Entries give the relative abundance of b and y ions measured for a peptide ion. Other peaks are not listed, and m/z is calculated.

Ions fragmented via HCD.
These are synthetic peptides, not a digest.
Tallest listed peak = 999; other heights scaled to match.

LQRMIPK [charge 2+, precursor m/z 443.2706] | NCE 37
147.113 629 y1
242.150 80 b2
244.166 899 y2
386.729 50 y6^2+
398.251 859 b3
529.292 999 b4
642.376 669 b5
644.391 220 y5
772.450 100 y6

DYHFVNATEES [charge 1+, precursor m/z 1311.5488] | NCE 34
416.156 999 b3
563.225 569 b4
662.293 270 b5
776.336 130 b6
847.373 150 b7
948.421 30 b8
1033.458 30 y9
1077.464 20 b9
1206.506 20 b10

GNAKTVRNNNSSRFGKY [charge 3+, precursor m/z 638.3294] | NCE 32
172.072 269 b2
182.081 115 y1
243.109 77 b3
671.834 115 y11^2+
721.368 192 y12^2+
771.892 999 y13^2+
835.940 500 y14^2+
844.431 77 y7
866.453 115 b16^2+
871.458 346 y15^2+

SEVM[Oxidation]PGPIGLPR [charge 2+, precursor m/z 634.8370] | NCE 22
217.082 70 b2
272.172 90 y2
316.150 160 b3
385.256 10 y3
403.748 60 y8^2+
442.277 70 y4
463.186 470 b4
477.266 240 y9^2+
526.800 220 y10^2+
617.260 20 b6
652.414 40 y6
709.436 30 y7
806.488 999 y8
827.397 40 b8
953.524 100 y9
997.502 60 b10
1052.592 20 y10

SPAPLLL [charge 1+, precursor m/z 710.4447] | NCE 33
185.092 260 b2
245.186 110 y2
256.129 180 b3
353.182 999 b4
358.270 60 y3
455.323 120 y4
466.266 879 b5
526.360 659 y5
579.350 480 b6